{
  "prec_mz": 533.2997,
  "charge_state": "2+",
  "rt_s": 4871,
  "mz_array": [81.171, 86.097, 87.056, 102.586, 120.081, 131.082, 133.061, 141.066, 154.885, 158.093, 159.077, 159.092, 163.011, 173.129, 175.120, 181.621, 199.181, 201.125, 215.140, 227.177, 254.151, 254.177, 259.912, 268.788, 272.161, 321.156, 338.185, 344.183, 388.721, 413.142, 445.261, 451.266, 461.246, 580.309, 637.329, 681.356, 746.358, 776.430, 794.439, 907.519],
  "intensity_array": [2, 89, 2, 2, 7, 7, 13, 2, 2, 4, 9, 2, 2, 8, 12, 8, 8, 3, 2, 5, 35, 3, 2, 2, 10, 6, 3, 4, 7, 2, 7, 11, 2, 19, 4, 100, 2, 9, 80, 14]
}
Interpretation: ASILTELYR
Certainty: 0.99
Mods: none
Chemical formula: C48H80N12O15
Error: -1.7 ppm
Backbone bonds with an ion: 7 of 8
Observed mass: 1064.585 Da
Assignments:
- 681.36: y5
- 86.10: immonium L/I
- 794.44: y6
- 254.15: b3-H2O
- 580.31: y4
- 907.52: y7
- 175.12: y1
- 451.27: y3
- 272.16: b3
- 159.08: b2
- 776.43: y6-H2O
- 199.18: internal-IL-CO
- 173.13: internal-SI-CO
- 445.26: y7-H2O++
- 388.72: y6-H2O++
- 131.08: a2
- 321.16: y2-NH3
- 227.18: internal-IL
- 344.18: internal-LTE
- 158.09: y1-NH3
- 338.19: y2
- 201.13: internal-SI
- 215.14: internal-LT
- 141.07: b2-H2O

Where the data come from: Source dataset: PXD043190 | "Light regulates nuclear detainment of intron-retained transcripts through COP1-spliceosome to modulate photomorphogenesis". Origin (species): Arabidopsis thaliana. Recorded for this sample: genotype: DCS3 overexpression (HA tag); treatment: immunoprecipitation bait DCS3 (HA tag). Digested with trypsin. The measurements used Orbitrap Fusion as the mass spectrometer and HCD for fragmentation.